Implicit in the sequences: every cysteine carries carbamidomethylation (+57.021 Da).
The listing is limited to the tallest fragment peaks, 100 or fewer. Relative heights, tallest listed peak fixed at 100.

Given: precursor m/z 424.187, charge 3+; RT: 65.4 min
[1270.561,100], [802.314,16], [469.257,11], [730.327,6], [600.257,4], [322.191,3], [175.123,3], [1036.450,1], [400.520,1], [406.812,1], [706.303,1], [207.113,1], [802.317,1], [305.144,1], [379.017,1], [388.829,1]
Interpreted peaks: a2 = 207.11 | y2 = 322.19 | y3 = 469.26 | y9^2 = 600.26 | b7 = 802.31 | y8 = 1036.45 | prec = 1270.56
Suggested sequence: AYVAFPDFFR + a calcium ion in place of two protons (+37.947 Da) (site open), probability 40%
Measured neutral mass: 1269.539 Da

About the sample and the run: Species in the dataset: Pan troglodytes and Pongo pygmaeus. Sample conditions: material: seminal plasma. Proteolytic enzyme: trypsin. Instrument of acquisition: Orbitrap Fusion.